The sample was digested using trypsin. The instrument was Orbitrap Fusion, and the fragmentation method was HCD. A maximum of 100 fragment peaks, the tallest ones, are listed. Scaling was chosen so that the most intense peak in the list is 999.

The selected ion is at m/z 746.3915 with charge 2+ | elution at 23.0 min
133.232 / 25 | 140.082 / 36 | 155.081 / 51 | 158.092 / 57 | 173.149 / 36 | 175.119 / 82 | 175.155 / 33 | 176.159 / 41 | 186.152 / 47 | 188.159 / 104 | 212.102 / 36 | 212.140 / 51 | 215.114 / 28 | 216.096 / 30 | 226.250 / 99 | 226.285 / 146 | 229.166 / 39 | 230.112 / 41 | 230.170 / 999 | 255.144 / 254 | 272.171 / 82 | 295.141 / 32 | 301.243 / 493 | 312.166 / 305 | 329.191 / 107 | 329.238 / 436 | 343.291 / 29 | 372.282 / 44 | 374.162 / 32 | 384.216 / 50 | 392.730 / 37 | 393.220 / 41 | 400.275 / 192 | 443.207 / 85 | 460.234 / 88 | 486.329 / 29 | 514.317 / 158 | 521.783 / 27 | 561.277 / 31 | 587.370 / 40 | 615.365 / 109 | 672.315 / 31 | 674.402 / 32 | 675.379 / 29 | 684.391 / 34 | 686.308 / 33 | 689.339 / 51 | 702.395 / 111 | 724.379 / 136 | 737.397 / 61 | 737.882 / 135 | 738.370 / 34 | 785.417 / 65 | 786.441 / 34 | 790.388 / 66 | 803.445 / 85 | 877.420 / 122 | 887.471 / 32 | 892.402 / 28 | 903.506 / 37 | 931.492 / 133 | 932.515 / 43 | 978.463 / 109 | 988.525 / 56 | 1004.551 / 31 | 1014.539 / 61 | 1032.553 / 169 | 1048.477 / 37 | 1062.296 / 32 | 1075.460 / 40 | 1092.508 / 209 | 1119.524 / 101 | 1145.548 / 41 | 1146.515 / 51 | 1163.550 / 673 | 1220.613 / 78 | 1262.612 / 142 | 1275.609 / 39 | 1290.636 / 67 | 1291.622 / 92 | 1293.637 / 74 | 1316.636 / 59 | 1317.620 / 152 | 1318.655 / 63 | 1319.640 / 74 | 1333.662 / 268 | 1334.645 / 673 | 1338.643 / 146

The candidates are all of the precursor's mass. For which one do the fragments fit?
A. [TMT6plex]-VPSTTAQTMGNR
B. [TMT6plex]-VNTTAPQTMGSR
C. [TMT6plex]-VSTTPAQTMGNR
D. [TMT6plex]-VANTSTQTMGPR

Choose D, [TMT6plex]-VANTSTQTMGPR. Totals of matched b and y ions: 4 for A, 3 for B, 4 for C and 20 for D.

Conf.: confident
Peak labels:
- 155.081: int(GP)
- 158.092: y1-NH3
- 175.119: y1
- 212.102: int(TQ-H2O)
- 216.096: int(NT)
- 230.112: int(TQ)
- 230.170: cleaved tag
- 255.144: y2-NH3
- 272.171: y2
- 301.243: a1
- 312.166: y3-NH3
- 329.191: y3
- 329.238: b1
- 372.282: a2
- 400.275: b2
- 443.207: y4-NH3
- 460.234: y4
- 486.329: a3
- 514.317: b3
- 561.277: y5
- 587.370: a4
- 615.365: b4
- 672.315: y6-NH3
- 674.402: a5
- 684.391: b5-H2O
- 689.339: y6
- 702.395: b5
- 737.882: p-NH3++
- 790.388: y7
- 803.445: b6
- 877.420: y8
- 903.506: a7
- 931.492: b7
- 978.463: y9
- 1004.551: a8
- 1014.539: b8-H2O
- 1032.553: b8
- 1092.508: y10
- 1145.548: y11-H2O
- 1146.515: y11-NH3
- 1163.550: y11
- 1220.613: b10